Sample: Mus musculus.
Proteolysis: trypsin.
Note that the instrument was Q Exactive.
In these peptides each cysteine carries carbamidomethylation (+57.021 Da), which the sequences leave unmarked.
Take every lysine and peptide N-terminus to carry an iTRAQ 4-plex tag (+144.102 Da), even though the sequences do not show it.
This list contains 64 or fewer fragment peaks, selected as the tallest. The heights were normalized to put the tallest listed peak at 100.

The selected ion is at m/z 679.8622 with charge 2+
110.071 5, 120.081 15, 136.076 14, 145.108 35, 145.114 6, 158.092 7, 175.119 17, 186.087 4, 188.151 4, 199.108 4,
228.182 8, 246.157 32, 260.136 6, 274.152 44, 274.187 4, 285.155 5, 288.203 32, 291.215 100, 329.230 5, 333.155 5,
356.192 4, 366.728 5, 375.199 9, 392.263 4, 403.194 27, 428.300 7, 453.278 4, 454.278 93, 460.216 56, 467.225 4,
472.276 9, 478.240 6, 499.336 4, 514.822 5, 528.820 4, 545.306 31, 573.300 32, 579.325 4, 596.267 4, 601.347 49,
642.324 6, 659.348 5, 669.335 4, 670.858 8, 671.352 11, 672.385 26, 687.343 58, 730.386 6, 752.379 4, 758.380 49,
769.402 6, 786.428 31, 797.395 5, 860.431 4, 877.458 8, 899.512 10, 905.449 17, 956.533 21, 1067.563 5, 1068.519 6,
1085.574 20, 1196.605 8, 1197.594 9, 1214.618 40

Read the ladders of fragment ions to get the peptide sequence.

The neutral mass calculated from the precursor m/z 679.8622 and charge 2+ is 1357.710 Da.

y series, C-terminal residue first, counted from water plus a proton (19.018):
y1 291.215: +272.197 = K(+144.10)
y2 454.278: +163.063 = Y
y3 601.347: +147.069 = F
y4 672.385: +71.038 = A
y5 786.428: +114.043 = N
y6 899.512: +113.084 = L/I
y7 956.533: +57.021 = G
y8 1085.574: +129.041 = E
MH+ - last y ion: 273.14 = E with the terminal +144.10

We read the b series from the N-terminus, starting from a proton (1.007):
b1 274.152: +273.145 = E with the terminal +144.10
b2 403.194: +129.042 = E
b3 460.216: +57.022 = G
b4 573.300: +113.084 = L/I
b5 687.343: +114.043 = N
b6 758.380: +71.037 = A
b7 905.449: +147.069 = F
b8 1068.519: +163.070 = Y
Spacing between the final b ion and MH+ minus water: 272.19 = K(+144.10)

Peptide match EEGLNAFYK; calc. mass 1357.712 Da. Note that the steps do not separate L from I.

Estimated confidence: confident, 99%
Annotation: 120.081 -> imm(F) | 136.076 -> imm(Y) | 145.108 -> whole tag | 158.092 -> int NA-CO | 186.087 -> int NA | 246.157 -> a1 | 274.152 -> b1 | 274.187 -> y1-NH3 | 285.155 -> int GLN | 291.215 -> y1 | 333.155 -> int NAF | 356.192 -> int GLNA | 375.199 -> a2 | 403.194 -> b2 | 454.278 -> y2 | 460.216 -> b3 | 545.306 -> a4 | 573.300 -> b4 | 601.347 -> y3 | 659.348 -> a5 | 669.335 -> b5-H2O | 670.858 -> precursor-H2O 2+ | 671.352 -> precursor-NH3 2+ | 672.385 -> y4 | 687.343 -> b5 | 730.386 -> a6 | 758.380 -> b6 | 769.402 -> y5-NH3 | 786.428 -> y5 | 877.458 -> a7 | 899.512 -> y6 | 905.449 -> b7 | 956.533 -> y7 | 1067.563 -> y8-H2O | 1068.519 -> b8 | 1085.574 -> y8